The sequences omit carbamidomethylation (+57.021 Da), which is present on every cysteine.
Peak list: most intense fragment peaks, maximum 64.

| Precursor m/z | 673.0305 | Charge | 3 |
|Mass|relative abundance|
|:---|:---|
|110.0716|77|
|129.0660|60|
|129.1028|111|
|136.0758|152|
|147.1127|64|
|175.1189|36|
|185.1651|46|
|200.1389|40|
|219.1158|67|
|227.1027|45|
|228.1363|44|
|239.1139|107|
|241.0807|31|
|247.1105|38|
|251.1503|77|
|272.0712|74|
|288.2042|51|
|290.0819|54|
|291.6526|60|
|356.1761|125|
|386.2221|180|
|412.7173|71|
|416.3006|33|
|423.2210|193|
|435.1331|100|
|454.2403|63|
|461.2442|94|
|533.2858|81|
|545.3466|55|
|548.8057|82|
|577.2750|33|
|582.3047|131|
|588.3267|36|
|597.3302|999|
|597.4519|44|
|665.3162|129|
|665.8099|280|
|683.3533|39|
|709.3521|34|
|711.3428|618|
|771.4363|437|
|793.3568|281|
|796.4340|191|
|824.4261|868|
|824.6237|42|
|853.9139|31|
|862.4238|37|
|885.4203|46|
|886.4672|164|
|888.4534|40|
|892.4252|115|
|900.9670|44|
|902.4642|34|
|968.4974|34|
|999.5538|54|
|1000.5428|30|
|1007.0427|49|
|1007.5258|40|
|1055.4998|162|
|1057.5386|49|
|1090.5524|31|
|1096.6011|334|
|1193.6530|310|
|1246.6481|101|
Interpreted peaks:
147.1127: y1
416.3006: y3
545.3466: y4
771.4363: y6
386.2221: y6^2+
886.4672: y7
999.5538: y8
1096.6011: y9
548.8057: y9^2+
1193.6530: y10
597.3302: y10^2+
454.2403: b4
582.3047: b5
291.6526: b5^2+
711.3428: b6
356.1761: b6^2+
824.4261: b7
412.7173: b7^2+
461.2442: b8^2+
1246.6481: b11
129.1028: y1-H2O
200.1389: y3-NH3^2+
588.3267: y10-H2O^2+
796.4340: a7
227.1027: internal-PE
423.2210: internal-PPLD
Top hit: RAPEQELPPLDPEEIRK, 99%
PTMs: none | Chemical formula: C88H145N25O29 | Monoisotopic mass: 2016.0640 Da | Backbone bonds with an ion: 11 of 16 | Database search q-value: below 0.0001 | Organism: Mus musculus | Order not fixed by the main ion series: R1-E4, P12-E13, I15-R16

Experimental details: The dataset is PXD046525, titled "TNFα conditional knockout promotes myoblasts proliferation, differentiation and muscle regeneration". Species of origin: Mus musculus. Recorded for this sample: material: primary myoblasts; genotype: floxed control (Tnf flox); time: 2 days differentiation; extract: nuclear protein fraction. The digest was prepared with trypsin. Mass spectrometer: Orbitrap Exploris 480. Fragmentation method: HCD.